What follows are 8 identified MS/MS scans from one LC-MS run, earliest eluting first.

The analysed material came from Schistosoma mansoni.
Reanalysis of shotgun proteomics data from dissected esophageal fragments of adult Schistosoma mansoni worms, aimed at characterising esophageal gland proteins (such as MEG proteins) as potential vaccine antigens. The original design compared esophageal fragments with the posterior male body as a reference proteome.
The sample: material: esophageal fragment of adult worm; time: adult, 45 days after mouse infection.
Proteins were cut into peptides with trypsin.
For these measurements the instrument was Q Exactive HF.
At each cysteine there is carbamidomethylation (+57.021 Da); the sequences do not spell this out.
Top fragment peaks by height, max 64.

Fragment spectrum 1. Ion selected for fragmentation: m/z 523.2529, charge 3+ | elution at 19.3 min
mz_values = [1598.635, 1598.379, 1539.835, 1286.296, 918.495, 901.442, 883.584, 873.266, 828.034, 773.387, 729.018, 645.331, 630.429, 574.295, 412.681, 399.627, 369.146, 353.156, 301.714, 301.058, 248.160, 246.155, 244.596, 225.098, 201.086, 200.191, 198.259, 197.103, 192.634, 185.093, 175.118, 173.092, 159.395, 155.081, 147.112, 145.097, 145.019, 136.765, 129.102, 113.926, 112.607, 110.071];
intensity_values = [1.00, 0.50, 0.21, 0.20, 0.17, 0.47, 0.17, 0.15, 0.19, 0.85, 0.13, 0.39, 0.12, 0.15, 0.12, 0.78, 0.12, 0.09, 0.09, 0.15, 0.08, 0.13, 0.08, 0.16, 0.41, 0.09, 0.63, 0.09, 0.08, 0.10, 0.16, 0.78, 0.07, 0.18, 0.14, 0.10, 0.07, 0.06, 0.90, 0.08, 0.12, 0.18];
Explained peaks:
ion	m/z
y1	175.118
y2	246.155
y5	574.295
y6	645.331
y7	773.387
y8	901.442
b2	201.086
a2	173.092
int(SHQ)	353.156
imm H	110.071
Top hit: AEIESHQQAAQEAR (0.99)
Mass error: -1.1 ppm | Share of listed intensity explained: 34% | Bond coverage: 7 of 13 | Protein match: Nucleoprotein TPR (A0A3Q0KR67) | Measured neutral mass: 1566.737 Da

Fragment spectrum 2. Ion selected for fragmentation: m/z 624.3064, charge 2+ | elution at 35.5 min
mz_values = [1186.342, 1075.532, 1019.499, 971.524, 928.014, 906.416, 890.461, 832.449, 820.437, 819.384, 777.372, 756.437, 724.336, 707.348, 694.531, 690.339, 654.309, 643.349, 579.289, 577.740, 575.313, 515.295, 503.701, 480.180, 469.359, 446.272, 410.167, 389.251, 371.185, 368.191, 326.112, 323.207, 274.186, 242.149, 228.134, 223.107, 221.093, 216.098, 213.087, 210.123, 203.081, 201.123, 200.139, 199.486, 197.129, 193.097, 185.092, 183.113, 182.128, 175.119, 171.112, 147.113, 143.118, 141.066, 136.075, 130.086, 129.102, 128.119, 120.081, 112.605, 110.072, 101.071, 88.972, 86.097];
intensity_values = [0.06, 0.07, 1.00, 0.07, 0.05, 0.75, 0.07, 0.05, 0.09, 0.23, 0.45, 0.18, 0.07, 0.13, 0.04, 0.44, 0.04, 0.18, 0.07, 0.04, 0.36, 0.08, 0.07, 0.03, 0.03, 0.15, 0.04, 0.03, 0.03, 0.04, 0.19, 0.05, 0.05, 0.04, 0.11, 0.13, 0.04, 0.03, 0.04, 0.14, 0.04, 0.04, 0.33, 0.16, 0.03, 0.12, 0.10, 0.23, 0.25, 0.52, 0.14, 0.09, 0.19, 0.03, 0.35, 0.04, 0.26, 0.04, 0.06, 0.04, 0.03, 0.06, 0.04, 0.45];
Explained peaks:
ion	m/z
y1	175.119
y5	579.289
y6	707.348
y7	820.437
b2	213.087
y5-CH4SO	515.295
y6-CH4SO	643.349
y7-CH4SO	756.437
y9-CH4SO	971.524
b4-H2O	410.167
a2	185.092
imm L/I	86.097
imm Q	101.071
Top hit: DPSQLQSAVM[Oxidation]R (0.95)
Mass error: +0.5 ppm | Share of listed intensity explained: 21% | Bond coverage: 5 of 10 | Protein match: Putative vacuolar protein sorting 26, vps26 (A0A3Q0KV65) | Measured neutral mass: 1246.598 Da
Likely co-fragmented peptide: QVLSEDEGTLR, charge 2, m/z 623.82; its peaks: b2 228.134, y3 389.251, y4 446.272, y5 575.313, y6 690.339, y7 819.384, y8 906.416, y9 1019.499

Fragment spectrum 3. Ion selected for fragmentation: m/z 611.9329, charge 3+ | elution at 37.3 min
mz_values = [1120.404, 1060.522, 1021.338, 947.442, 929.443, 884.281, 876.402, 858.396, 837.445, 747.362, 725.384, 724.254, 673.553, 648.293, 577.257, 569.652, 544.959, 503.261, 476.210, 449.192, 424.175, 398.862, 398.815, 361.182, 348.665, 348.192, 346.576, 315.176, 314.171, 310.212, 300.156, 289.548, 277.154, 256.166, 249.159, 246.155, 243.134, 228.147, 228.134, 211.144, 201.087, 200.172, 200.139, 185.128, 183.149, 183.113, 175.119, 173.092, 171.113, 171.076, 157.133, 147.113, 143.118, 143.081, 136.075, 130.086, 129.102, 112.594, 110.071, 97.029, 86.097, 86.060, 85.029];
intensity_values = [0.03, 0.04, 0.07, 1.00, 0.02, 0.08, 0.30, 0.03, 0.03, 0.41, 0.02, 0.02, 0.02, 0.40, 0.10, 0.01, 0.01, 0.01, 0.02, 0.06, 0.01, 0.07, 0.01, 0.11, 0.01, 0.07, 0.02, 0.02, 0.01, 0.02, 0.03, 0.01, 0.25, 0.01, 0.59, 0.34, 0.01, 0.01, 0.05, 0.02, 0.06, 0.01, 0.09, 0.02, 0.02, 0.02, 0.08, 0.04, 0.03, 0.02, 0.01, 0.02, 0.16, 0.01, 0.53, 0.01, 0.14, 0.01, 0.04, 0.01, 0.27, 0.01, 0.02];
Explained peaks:
ion	m/z
y1	175.119
y4	449.192
y6	724.254
y7	884.281
y8	1021.338
y9	1120.404
b2	171.113
a2	143.118
imm L/I	86.097
imm H	110.071
Top hit: GIM[Oxidation]SPIVVHCCDGCGR (0.90)
Mass error: -1.2 ppm | Share of listed intensity explained: 14% | Bond coverage: 7 of 15 | Measured neutral mass: 1832.777 Da
Likely co-fragmented peptide: YLAEVATDDAR, charge 2, m/z 612.30; its peaks: y2 246.155, b2 277.154, b3 348.192, y3 361.182, y4 476.210, y5 577.257, y6 648.293, y7 747.362, y8 876.402, y9 947.442, y10 1060.522

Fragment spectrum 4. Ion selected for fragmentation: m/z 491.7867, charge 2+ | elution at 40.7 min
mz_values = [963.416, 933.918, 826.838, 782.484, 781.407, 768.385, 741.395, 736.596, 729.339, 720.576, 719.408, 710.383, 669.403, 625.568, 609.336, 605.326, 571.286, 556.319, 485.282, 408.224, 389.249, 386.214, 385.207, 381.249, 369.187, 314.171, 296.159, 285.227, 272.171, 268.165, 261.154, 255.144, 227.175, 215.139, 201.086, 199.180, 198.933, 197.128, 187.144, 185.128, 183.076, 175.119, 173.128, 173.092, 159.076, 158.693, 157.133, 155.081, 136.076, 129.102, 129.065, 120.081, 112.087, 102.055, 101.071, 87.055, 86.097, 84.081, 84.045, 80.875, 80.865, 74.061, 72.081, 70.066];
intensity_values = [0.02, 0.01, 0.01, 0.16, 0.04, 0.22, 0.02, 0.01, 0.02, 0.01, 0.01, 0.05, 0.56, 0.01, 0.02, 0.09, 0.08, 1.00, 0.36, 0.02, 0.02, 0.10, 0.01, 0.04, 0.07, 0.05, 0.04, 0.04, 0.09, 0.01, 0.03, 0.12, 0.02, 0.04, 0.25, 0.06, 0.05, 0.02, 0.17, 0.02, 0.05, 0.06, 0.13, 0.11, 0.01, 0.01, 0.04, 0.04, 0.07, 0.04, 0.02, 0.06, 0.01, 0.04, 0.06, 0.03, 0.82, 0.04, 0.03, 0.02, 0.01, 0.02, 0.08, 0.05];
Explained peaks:
ion	m/z
y1	175.119
y2	272.171
y3	386.214
y4	485.282
y5	556.319
y6	669.403
y7	782.484
b2	201.086
b3	314.171
y2-NH3	255.144
y3-NH3	369.187
b2-H2O	183.076
b3-H2O	296.159
a1	102.055
a2	173.092
int(AL-CO)	157.133
int(AL)	185.128
int(LL-CO)	199.180
int(LL)	227.175
imm P	70.066
imm V	72.081
imm E-H2O	84.045
imm L/I	86.097
imm N	87.055
imm R-NH3	112.087
Top hit: EALLAVNPR (0.99)
Mass error: -1.9 ppm | Share of listed intensity explained: 72% | Bond coverage: 7 of 8 | Protein match: Arginase (Q6WVP6) | Measured neutral mass: 981.559 Da

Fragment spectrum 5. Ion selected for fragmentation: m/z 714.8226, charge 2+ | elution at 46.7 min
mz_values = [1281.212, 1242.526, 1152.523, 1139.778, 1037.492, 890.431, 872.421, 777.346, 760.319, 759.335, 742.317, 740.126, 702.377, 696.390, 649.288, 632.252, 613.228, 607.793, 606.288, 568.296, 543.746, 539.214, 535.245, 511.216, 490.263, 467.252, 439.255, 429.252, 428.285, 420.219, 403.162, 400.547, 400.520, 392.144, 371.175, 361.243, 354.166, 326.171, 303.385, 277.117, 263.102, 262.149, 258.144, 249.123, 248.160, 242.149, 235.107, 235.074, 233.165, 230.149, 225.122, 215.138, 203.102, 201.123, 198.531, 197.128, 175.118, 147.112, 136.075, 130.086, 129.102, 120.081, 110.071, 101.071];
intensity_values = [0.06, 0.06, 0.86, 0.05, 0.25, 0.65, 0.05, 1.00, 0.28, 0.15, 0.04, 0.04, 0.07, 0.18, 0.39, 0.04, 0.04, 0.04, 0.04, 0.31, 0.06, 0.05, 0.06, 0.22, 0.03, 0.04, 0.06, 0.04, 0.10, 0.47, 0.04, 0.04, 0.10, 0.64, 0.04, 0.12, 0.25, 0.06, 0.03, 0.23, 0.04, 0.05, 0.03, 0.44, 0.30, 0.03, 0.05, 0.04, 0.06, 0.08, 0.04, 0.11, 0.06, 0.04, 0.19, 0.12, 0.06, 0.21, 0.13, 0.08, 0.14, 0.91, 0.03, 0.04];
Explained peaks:
ion	m/z
y1	175.118
y2	262.149
y4	420.219
y5	535.245
y6	649.288
y7	777.346
y8	890.431
y9	1037.492
y10	1152.523
b2	277.117
b3	392.144
b4	539.214
y7-H2O	759.335
y7-NH3	760.319
y8-H2O	872.421
a2	249.123
a4	511.216
int(DF-CO)	235.107
int(IQ)	242.149
int(DF)	263.102
imm Q	101.071
imm F	120.081
Top hit: FEDFIQNDGTSR (0.99)
Mass error: -0.8 ppm | Share of listed intensity explained: 66% | Bond coverage: 9 of 11 | Protein match: SB domain-containing protein (A0A5K4FBD2) | Measured neutral mass: 1427.631 Da

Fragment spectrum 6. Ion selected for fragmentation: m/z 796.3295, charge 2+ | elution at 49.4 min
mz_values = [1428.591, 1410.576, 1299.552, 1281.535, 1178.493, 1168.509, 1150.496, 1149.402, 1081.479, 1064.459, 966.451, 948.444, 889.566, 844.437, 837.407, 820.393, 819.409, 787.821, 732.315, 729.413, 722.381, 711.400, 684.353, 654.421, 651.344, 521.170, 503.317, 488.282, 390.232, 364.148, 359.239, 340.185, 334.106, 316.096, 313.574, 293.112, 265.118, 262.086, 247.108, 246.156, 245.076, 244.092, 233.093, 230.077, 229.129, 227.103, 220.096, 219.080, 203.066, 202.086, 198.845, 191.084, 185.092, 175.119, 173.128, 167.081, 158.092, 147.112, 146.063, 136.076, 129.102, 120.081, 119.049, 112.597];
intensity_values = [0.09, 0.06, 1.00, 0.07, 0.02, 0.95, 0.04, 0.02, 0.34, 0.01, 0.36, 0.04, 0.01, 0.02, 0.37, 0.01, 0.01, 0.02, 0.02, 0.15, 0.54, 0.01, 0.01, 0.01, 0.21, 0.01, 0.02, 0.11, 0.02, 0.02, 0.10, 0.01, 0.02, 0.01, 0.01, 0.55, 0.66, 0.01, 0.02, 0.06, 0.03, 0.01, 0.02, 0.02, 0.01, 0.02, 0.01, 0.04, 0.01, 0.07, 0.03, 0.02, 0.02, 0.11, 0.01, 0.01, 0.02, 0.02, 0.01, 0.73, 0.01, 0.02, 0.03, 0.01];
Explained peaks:
ion	m/z
y1	175.119
y2	246.156
y3	359.239
y4	488.282
y5	651.344
y6	722.381
y7	837.407
y8	966.451
y9	1081.479
y10	1168.509
y11	1299.552
y12	1428.591
b2	293.112
y1-NH3	158.092
y2-NH3	229.129
y8-H2O	948.444
y9-NH3	1064.459
y10-H2O	1150.496
y11-H2O	1281.535
y12-H2O	1410.576
a2	265.118
precursor-NH3^2+	787.821
int(MS-CO)	191.084
int(SD)	203.066
int(MS)	219.080
int(DE)	245.076
int(MSD-H2O)	316.096
int(MSD)	334.106
int(AYE)	364.148
imm Y	136.076
Top hit: YEMSDEDAYELAR (0.99)
Mass error: -4.0 ppm | Share of listed intensity explained: 90% | Bond coverage: 12 of 12 | Protein match: Proteasome subunit beta (A0A5K4F079) | Measured neutral mass: 1590.644 Da

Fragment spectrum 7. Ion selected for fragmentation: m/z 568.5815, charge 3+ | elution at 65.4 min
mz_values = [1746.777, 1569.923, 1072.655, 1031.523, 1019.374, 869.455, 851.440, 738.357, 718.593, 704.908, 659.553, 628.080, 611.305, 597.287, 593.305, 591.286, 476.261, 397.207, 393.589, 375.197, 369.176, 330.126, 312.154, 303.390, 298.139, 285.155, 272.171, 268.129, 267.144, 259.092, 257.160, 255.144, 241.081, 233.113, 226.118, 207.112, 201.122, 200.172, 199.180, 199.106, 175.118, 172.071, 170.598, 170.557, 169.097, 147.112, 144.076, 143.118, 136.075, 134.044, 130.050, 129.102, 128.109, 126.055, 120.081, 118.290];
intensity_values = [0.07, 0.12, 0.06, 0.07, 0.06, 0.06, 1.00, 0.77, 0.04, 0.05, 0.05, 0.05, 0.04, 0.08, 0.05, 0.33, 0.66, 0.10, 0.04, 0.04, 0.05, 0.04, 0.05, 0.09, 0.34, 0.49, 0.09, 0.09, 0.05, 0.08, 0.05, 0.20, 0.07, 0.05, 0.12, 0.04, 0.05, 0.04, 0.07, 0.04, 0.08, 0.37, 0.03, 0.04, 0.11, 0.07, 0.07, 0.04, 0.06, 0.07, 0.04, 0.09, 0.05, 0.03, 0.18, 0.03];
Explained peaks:
ion	m/z
y1	134.044
y2	233.113
b4	397.207
b6	597.287
a2	201.122
Top hit: EVAPAEVVDDGMEEVD (0.90)
Mass error: -1.0 ppm | Share of listed intensity explained: 5% | Bond coverage: 4 of 15 | Measured neutral mass: 1702.723 Da
Likely co-fragmented peptide: NGLLFDGFPR, charge 2, m/z 568.30; its peaks: b2 172.071, y1 175.118, y2 272.171, b3 285.155, y4 476.261, y5 591.286, y6 738.357, y7 851.440

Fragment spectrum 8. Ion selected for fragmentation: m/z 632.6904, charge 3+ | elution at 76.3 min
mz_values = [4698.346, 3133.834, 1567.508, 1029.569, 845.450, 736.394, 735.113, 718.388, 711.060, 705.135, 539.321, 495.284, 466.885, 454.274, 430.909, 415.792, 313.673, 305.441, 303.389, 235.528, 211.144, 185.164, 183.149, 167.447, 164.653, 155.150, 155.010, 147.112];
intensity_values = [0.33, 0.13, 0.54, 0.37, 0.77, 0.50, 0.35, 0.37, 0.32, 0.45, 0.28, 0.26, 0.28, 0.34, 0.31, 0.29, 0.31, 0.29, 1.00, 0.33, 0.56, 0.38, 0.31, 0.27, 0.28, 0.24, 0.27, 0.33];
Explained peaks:
ion	m/z
y1	147.112
y4	454.274
y7	845.450
y9	1029.569
b5	539.321
b7-H2O	736.394
Top hit: QSPLISQLALYDIAHVK (0.90)
Mass error: -1.2 ppm | Share of listed intensity explained: 25% | Bond coverage: 5 of 16 | Measured neutral mass: 1895.049 Da